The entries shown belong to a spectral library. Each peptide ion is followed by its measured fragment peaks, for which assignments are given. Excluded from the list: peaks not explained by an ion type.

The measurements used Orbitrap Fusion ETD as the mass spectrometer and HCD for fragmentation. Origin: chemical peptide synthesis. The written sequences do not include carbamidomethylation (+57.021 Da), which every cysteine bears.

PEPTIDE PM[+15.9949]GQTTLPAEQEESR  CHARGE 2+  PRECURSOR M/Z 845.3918
175.119 (2) y1
181.097 (5) b2-CH4SO
245.095 (20) b2
262.150 (5) y2
302.117 (5) b3
333.123 (1) M[+15.9949]GQ internal
366.178 (5) b4-CH4SO
391.196 (2) y3
402.181 (1) a4
430.175 (13) b4
467.223 (1) b5-CH4SO
513.213 (4) b5-H2O
520.235 (2) y4
531.223 (5) b5
614.262 (3) b6-H2O
648.293 (7) y5
681.354 (4) b7-CH4SO
717.360 (5) a7
727.345 (5) b7-H2O
728.328 (2) b7-NH3
745.350 (6) b7
777.332 (4) y6
813.391 (26) precursor-CH4SO 2+
836.386 (4) precursor-H2O 2+
836.883 (5) precursor-NH3 2+
848.371 (4) y7
927.424 (1) y8-H2O
928.405 (1) y8-NH3
945.425 (100) y8
1058.512 (17) y9
1059.529 (2) y9 iso1
1159.554 (17) y10
1260.603 (20) y11
1445.686 (19) y13
1446.710 (6) y13 iso1
Confidence: very high, 99%